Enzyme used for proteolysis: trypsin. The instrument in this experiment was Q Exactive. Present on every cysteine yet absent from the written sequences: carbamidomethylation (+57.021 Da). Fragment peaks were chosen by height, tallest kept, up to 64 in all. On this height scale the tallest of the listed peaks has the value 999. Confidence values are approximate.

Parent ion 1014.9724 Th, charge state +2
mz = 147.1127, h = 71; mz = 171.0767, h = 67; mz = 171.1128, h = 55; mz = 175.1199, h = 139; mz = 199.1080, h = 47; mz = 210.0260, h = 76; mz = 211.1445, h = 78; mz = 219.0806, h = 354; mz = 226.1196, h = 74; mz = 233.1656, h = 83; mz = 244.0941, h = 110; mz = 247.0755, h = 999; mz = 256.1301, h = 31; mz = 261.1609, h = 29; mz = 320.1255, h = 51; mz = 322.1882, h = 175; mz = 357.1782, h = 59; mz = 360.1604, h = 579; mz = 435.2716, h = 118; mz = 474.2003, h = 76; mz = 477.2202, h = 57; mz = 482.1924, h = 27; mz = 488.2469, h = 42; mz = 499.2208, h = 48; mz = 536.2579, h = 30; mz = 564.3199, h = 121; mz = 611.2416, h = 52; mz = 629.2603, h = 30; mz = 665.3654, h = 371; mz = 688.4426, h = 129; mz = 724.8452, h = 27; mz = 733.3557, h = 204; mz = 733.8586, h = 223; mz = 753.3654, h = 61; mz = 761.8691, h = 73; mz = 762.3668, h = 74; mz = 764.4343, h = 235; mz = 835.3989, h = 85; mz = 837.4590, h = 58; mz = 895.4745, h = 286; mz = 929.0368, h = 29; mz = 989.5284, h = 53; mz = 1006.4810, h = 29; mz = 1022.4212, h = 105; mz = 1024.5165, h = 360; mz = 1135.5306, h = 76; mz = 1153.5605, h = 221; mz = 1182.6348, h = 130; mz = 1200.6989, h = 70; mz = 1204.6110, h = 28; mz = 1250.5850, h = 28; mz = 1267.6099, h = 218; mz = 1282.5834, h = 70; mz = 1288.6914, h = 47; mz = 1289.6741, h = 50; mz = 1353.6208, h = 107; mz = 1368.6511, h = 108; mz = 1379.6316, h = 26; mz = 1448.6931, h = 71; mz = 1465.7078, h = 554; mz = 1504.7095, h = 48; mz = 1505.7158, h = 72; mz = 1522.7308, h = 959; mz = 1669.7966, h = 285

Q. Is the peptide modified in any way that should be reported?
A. Modifications to report: none.

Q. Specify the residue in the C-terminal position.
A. Arginine (R)

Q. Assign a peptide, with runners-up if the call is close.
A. DMLFGPTNEEMVTEIFR
Confidence: 99%

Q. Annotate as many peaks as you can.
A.
  171.11 int(PT-CO)
  175.12 y(1)
  199.11 int(PT)
  219.08 a(2)
  233.17 int(LF-CO)
  244.09 int(NE)
  247.08 b(2)
  256.13 int(GPT)
  261.16 int(LF)
  322.19 y(2)
  360.16 b(3)
  435.27 y(3)
  564.32 y(4)
  665.37 y(5)
  724.85 y(12)-NH3(2+)
  733.36 y(12)(2+)
  733.86 y(12)(2+) iso1
  761.87 y(13)(2+)
  762.37 y(13)(2+) iso1
  764.43 y(6)
  835.40 y(14)(2+)
  895.47 y(7)
  1024.52 y(8)
  1153.56 y(9)
  1250.59 y(10)-NH3
  1267.61 y(10)
  1368.65 y(11)
  1465.71 y(12)
  1504.71 y(13)-H2O
  1505.72 y(13)-H2O iso1
  1522.73 y(13)
  1669.80 y(14)

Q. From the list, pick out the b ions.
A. b2 and b3.

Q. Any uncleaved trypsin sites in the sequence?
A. Zero.

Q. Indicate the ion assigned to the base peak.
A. The ion b(2) accounts for m/z 247.0755: the first 2 residues (DM), charge 1+.

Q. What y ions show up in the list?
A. y1, y2, y3, y4, y5, y6, y7, y8, y9, y10, y11, y12, y13 and y14.